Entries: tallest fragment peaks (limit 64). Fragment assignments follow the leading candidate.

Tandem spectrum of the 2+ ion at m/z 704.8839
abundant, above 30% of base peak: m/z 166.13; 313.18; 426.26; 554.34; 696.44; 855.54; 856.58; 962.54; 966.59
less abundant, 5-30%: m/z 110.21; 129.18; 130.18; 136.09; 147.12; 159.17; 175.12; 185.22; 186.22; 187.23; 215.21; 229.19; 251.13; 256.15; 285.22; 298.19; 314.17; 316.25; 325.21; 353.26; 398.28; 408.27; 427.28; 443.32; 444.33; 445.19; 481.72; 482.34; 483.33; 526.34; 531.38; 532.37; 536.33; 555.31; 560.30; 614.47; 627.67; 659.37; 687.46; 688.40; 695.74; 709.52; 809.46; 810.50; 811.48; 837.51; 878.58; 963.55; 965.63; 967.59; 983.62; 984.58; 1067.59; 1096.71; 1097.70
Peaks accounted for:
y1	147.12
y4	444.33
y5	531.38
y7	687.46
y9	855.54
y10	983.62
y11	1096.71
b1	166.13
b2	313.18
b3	426.26
b4	554.34
b8	878.58
y1-H2O	129.18
y1-NH3	130.18
y9-H2O	837.51
y10-NH3	966.59
b3-H2O	408.27
b4-H2O	536.33
a2	285.22
a3	398.28
a4	526.34
b9 or y10-H2O	965.63
precursor-H2O(2+)	695.74
immonium H	110.21
y4 isotope	445.19
y5 isotope	532.37
b4 isotope	555.31
y7 isotope	688.40
y9 isotope	856.58
y10-NH3 isotope	967.59
y10 isotope	984.58
y11 isotope	1097.70
Proposed peptide: (+27.99)-HFLQPAGVSPSLK
Posterior probability: 0.85
Modifications: formylation on the N-terminus
Formula: C65H101N17O18
Theoretical neutral mass: 1407.7510 Da
Precursor mass error: +1.6 ppm
Matched intensity: 64%
Backbone bonds with an ion: 8 of 12
Measured neutral mass: 1407.753 Da
Stretches of unproven order: P5-A6, G7-V8, P10-L12

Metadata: Digest: trypsin. Fragmentation: HCD; instrument: Orbitrap Fusion. Fragments were measured at unit resolution, so match them within 0.5 m/z.